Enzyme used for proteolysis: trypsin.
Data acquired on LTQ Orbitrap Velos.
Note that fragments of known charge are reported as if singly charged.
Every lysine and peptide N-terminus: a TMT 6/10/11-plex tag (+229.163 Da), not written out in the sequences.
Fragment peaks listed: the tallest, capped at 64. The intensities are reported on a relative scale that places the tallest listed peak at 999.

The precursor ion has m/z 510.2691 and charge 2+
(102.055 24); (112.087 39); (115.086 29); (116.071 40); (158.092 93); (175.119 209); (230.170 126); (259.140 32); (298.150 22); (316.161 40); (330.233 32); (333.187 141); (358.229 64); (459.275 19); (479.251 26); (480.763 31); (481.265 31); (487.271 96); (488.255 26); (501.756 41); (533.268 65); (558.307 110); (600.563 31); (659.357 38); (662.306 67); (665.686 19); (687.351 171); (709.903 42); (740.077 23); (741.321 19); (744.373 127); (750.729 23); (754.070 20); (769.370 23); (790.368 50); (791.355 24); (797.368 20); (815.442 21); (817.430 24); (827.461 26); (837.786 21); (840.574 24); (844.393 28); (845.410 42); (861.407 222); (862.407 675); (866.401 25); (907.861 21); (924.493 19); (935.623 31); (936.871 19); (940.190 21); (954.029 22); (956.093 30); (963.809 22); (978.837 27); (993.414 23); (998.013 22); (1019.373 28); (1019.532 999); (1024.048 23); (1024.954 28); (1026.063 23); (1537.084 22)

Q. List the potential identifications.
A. QEAEGTR
ID confidence: 99%
Other candidates: none found

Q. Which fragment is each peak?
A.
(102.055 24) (E immonium); (112.087 39) (R-NH3 immonium); (115.086 29) (none); (116.071 40) (none); (158.092 93) (y1-NH3); (175.119 209) (y1); (230.170 126) (cleaved tag); (259.140 32) (y2-NH3); (298.150 22) (none); (316.161 40) (y3-NH3); (330.233 32) (a1); (333.187 141) (y3); (358.229 64) (b1); (459.275 19) (a2); (479.251 26) (none); (480.763 31) (none); (481.265 31) (none); (487.271 96) (b2); (488.255 26) (none); (501.756 41) (parent-NH3^2+); (533.268 65) (y5); (558.307 110) (b3); (600.563 31) (none); (659.357 38) (a4); (662.306 67) (y6); (665.686 19) (none); (687.351 171) (b4); (709.903 42) (none); (740.077 23) (none); (741.321 19) (none); (744.373 127) (b5); (750.729 23) (none); (754.070 20) (none); (769.370 23) (none); (790.368 50) (none); (791.355 24) (none); (797.368 20) (none); (815.442 21) (none); (817.430 24) (none); (827.461 26) (none); (837.786 21) (none); (840.574 24) (none); (844.393 28) (none); (845.410 42) (none); (861.407 222) (none); (862.407 675) (none); (866.401 25) (none); (907.861 21) (none); (924.493 19) (none); (935.623 31) (none); (936.871 19) (none); (940.190 21) (none); (954.029 22) (none); (956.093 30) (none); (963.809 22) (none); (978.837 27) (none); (993.414 23) (none); (998.013 22) (none); (1019.373 28) (none); (1019.532 999) (parent); (1024.048 23) (none); (1024.954 28) (none); (1026.063 23) (none); (1537.084 22) (none)

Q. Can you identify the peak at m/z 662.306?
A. The ion at m/z 662.306 is y6, corresponding to the last 6 residues (EAEGTR), charge 1+.